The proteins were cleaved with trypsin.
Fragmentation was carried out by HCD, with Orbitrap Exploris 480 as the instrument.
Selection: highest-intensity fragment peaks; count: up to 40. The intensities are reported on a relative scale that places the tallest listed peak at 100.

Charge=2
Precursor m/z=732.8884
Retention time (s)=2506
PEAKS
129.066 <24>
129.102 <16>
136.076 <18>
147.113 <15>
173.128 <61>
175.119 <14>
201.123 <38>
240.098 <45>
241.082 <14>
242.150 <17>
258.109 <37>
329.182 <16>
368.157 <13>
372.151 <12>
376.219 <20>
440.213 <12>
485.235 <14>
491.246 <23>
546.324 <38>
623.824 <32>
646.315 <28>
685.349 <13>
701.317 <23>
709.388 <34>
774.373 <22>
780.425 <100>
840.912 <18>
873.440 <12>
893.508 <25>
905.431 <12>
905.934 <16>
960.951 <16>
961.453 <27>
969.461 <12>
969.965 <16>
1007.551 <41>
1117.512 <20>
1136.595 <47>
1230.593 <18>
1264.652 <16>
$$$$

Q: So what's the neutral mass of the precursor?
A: From (m/z − 1.00728) × 2 we get 1463.762 Da.

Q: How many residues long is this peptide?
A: 13 amino acid residues.

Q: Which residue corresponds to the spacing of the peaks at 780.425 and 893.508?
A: Between the peaks lies a gap of 113.083, matching leucine or isoleucine (L/I), for which the residue mass is 113.084.

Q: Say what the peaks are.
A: 129.102 [y1-18], 136.076 [Y immonium], 147.113 [y1], 173.128 [a2], 201.123 [b2], 240.098 [int QE-18], 242.150 [int LQ], 258.109 [int QE], 329.182 [b3], 372.151 [int QEN], 376.219 [y3], 440.213 [b4-18], 485.235 [int LQEN], 546.324 [y5], 623.824 [y11-18(2+)], 685.349 [b6], 709.388 [y6], 780.425 [y7], 893.508 [y8], 1007.551 [y9], 1136.595 [y10], 1264.652 [y11]

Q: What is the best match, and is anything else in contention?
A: SLQENIAYGLTQK
Conf.: 0.99